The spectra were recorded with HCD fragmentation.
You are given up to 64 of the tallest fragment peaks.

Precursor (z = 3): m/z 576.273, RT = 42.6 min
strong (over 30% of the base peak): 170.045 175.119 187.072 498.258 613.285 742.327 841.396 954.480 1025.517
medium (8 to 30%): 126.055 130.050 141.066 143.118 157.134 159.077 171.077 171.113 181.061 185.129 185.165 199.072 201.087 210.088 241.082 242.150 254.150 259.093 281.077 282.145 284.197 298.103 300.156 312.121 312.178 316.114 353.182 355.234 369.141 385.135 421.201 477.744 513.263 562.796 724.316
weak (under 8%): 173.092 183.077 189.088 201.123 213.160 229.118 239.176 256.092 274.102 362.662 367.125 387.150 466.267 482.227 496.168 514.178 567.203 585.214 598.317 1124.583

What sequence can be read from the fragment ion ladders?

The neutral mass calculated from the precursor m/z 576.273 and charge 3+ is 1725.797 Da.

y ions read from the C-terminal end; the starting point is water plus a proton (19.018):
y1 175.119: +156.101 = R
y2 312.178: +137.059 = H
y3 498.258: +186.080 = W
y4 613.285: +115.027 = D
y5 742.327: +129.042 = E
y6 841.396: +99.069 = V
y7 954.480: +113.084 = L/I
y8 1025.517: +71.037 = A
y9 1124.583: +99.066 = V
From the final y ion to the whole peptide (MH+): 602.22 = an open gap

These singly charged ions give only part of the sequence: <602.22>VALVEDWHR. L = Leu or Ile.

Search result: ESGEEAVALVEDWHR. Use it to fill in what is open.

ESGEEA weighs 602.218, for the gap of 602.22.
The peptide's calculated mass is 1725.796 Da.

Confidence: 0.99
Assignments: 742.327: y5; 841.396: y6; 187.072: int(GE); 498.258: y3; 1025.517: y8; 613.285: y4; 954.480: y7; 175.119: y1; 513.263: y8^2+; 298.103: int(GEE-H2O); 171.113: int(AV); 242.150: int(AVA); 199.072: b2-H2O; 421.201: y6^2+; 201.087: int(EA); 143.118: int(AV-CO); 312.178: y2; 157.134: int(AL-CO); 241.082: int(EE-H2O); 282.145: int(EAV-H2O); 185.129: int(AL); 477.744: y7^2+; 316.114: int(GEE); 185.165: int(LV-CO); 284.197: int(VAL); 159.077: int(GE-CO); 385.135: b4-H2O; 259.093: int(EE); 300.156: int(EAV); 724.316: y5-H2O; 562.796: y9^2+; 355.234: int(AVAL); 362.662: y5-H2O^2+; 514.178: b5-H2O; 189.088: a2; 1124.583: y9; 598.317: y10^2+; 387.150: int(GEEA); 229.118: int(VE); 201.123: int(VE-CO); 213.160: int(LV); 183.077: int(EA-H2O); 274.102: b3; 585.214: b6-H2O; 173.092: int(EA-CO); 256.092: b3-H2O